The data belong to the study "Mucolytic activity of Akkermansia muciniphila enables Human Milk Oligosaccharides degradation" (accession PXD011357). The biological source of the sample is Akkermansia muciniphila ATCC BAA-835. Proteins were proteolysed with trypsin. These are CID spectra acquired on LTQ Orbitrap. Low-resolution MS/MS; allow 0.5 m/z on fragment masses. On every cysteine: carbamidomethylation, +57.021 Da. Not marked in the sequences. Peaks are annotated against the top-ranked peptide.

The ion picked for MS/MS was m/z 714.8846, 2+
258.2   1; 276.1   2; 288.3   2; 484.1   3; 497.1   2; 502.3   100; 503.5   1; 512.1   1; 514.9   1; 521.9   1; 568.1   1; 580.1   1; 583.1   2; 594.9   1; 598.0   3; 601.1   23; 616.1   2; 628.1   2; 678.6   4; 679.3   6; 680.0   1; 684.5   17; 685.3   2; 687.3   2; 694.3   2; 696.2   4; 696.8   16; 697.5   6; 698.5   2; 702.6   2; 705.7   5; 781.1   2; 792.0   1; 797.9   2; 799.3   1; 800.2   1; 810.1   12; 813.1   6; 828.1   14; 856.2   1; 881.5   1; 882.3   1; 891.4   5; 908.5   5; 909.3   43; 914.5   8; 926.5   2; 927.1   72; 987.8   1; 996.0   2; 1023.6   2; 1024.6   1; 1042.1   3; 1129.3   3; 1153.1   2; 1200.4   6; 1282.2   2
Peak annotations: y2 +EK (276.1), y4 +PE (502.3), y5 +V (601.1), y7 +VL (813.1), y10 +SQT (1129.3), y11 +A (1200.4), b8 (828.1), b9 +V (927.1), y4-H2O (484.1), y6-H2O (696.2), b5-H2O (497.1), b6-H2O (598.0), b8-H2O (810.1), b9-H2O (909.3), precursor-H2O++ (705.7), y4 M+1 (503.5)
Proposed peptides:
#1 EVASQTVLVPEEK (almost certain, 99%)
Modified residues: none; Chemical formula: C62H105N15O23; Calculated monoisotopic mass: 1427.7508 Da; Intensity explained: 72%; Bond coverage: 6 of 12; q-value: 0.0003; Protein: Tubulin/FtsZ GTPase (Amuc_0152, B2ULV2); Position in protein: 335-347; Residues the ladder does not order: E1-V2, S4-T6, V7-L8, P10-E11, E12-K13